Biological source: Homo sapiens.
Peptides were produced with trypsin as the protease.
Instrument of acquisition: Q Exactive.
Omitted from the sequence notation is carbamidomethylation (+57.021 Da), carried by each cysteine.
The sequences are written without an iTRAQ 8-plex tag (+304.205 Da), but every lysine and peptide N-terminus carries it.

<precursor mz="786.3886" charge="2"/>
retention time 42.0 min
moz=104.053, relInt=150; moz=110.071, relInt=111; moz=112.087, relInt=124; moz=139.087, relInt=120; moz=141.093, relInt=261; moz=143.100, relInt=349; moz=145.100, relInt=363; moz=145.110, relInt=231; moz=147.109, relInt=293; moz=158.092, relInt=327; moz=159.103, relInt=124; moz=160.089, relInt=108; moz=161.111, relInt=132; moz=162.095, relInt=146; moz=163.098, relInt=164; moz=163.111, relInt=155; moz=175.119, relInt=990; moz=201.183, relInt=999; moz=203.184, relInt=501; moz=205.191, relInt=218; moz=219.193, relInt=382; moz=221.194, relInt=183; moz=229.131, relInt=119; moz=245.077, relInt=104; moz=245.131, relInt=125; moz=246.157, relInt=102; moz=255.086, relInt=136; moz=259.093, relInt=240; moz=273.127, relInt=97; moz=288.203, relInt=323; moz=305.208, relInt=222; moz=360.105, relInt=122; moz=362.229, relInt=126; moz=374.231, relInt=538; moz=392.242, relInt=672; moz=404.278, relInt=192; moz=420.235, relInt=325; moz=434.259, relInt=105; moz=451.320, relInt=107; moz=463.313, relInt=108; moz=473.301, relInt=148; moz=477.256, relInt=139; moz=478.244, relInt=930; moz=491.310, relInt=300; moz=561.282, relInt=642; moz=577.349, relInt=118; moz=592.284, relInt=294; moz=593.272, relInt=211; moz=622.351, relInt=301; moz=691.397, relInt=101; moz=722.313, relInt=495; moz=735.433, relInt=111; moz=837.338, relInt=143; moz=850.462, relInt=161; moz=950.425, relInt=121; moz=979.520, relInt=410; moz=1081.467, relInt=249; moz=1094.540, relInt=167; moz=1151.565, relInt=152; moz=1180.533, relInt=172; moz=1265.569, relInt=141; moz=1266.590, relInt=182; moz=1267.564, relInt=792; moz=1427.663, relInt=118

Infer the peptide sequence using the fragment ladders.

From precursor m/z 786.3886 and charge 2+, the neutral mass comes to 1570.763 Da.

In the y series, reading runs from the C-terminus and begins at water plus a proton (19.018):
y1 175.119: +156.101 = R
y2 246.157: +71.038 = A
y4 478.244: +232.087 = a mass that would fit M + T
y5 593.272: +115.028 = D
y6 722.313: +129.041 = E
y7 837.338: +115.025 = D
y8 950.425: +113.087 = L/I
y9 1081.467: +131.042 = M
y10 1180.533: +99.066 = V
Beyond the last y ion, up to the whole peptide (MH+): 391.24 = S with the terminal +304.21

b series, read from the N-terminus, starting from a proton (1.007):
b1 392.242: +391.235 = S with the terminal +304.21
b2 491.310: +99.068 = V
b3 622.351: +131.041 = M
b4 735.433: +113.082 = L/I
b5 850.462: +115.029 = D
b6 979.520: +129.058 = E
b7 1094.540: +115.020 = D

Partial sequence: SVMLDED<gap 232.087>AR. L is written for L/I.

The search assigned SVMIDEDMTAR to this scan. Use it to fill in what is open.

MT accounts for the 232.087 gap (calc. 232.088).
Whole peptide: calculated 1570.764 Da, measured 1570.763.

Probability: 0.99
Peak annotations: 175.12 is y1; 246.16 is y2; 478.24 is y4; 593.27 is y5; 722.31 is y6; 837.34 is y7; 950.43 is y8; 1081.47 is y9; 1180.53 is y10; 392.24 is b1; 491.31 is b2; 622.35 is b3; 735.43 is b4; 850.46 is b5; 979.52 is b6; 1094.54 is b7; 158.09 is y1-NH3; 229.13 is y2-NH3; 473.30 is b2-H2O; 463.31 is a2; 360.11 is internal-DED; 104.05 is immonium M; 112.09 is immonium R-NH3